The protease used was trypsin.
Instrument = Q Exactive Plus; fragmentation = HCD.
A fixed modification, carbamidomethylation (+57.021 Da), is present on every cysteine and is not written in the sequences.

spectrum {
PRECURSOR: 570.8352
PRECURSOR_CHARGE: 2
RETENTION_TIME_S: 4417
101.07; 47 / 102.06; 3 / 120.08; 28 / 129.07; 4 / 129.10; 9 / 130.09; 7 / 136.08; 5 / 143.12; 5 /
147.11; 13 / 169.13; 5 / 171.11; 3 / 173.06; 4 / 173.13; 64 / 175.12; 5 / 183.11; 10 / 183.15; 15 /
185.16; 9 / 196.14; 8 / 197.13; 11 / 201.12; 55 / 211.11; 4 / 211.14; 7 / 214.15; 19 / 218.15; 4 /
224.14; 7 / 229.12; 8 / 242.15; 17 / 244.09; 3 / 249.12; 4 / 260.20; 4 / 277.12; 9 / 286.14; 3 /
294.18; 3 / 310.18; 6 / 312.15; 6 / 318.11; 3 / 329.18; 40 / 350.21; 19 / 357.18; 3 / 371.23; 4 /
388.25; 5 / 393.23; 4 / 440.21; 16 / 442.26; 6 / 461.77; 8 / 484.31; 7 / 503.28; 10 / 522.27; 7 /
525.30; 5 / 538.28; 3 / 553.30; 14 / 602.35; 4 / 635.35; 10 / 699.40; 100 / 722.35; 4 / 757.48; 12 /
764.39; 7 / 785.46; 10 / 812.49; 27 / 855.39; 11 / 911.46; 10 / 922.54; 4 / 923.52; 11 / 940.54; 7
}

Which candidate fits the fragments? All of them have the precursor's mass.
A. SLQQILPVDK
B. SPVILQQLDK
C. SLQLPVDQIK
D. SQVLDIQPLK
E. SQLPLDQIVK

Answer: C
b and y ions matched: 5 for A, 2 for B, 12 for C, 2 for D and 4 for E.

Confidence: 99%
Annotation: 147.11 -> y1; 260.20 -> y2; 388.25 -> y3; 503.28 -> y4; 602.35 -> y5; 699.40 -> y6; 350.21 -> y6²⁺; 812.49 -> y7; 940.54 -> y8; 201.12 -> b2; 329.18 -> b3; 442.26 -> b4; 129.10 -> y1-H2O; 130.09 -> y1-NH3; 371.23 -> y3-NH3; 922.54 -> y8-H2O; 923.52 -> y8-NH3; 461.77 -> y8-H2O²⁺; 183.11 -> b2-H2O; 312.15 -> b3-NH3; 173.13 -> a2; 169.13 -> internal-PV-CO; 183.15 -> internal-LP-CO; 197.13 -> internal-PV; 211.14 -> internal-LP; 214.15 -> internal-LQ-CO; 242.15 -> internal-LQ; 244.09 -> internal-DQ; 357.18 -> internal-DQI; 440.21 -> internal-PVDQ; 553.30 -> internal-PVDQI; 101.07 -> Imm-Q